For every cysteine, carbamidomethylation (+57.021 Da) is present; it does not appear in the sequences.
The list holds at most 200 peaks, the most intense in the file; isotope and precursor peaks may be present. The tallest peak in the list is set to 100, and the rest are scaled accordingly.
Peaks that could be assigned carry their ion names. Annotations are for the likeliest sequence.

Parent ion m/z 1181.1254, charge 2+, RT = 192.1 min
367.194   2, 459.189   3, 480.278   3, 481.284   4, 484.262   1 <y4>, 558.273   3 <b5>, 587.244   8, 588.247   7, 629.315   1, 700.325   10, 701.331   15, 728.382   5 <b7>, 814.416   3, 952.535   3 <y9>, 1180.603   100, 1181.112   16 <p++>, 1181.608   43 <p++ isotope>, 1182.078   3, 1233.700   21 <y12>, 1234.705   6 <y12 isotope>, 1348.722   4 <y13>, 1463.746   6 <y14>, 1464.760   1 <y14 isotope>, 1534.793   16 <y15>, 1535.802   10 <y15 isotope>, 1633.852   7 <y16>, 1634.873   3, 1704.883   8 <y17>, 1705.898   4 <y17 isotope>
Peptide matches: {"VSELEVAVADDPLAGQLGIAHTR": "fairly high, 90%"}
Mods: none | Molecular formula: C102H169N29O35 | Calculated monoisotopic mass: 2360.2336 Da | Explained intensity: 49% | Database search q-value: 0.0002 | Source protein: Glutamine--fructose-6-phosphate aminotransferase [isomerizing] (glmS, Q88BX8) | Order not shown by the fragments: V1-E5, P12-A14, G15-I19, A20-R23

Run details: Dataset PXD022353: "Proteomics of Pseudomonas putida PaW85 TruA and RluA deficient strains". Source species: Pseudomonas putida KT2440. Conditions of this sample: strain: PaW85 (KT2440 isogenic); material: whole cells; genotype: truA deletion; medium: M9 glucose + casamino acids; time: mid-log phase. Cleavage enzyme: trypsin. Mass spectrometer: LTQ Orbitrap XL.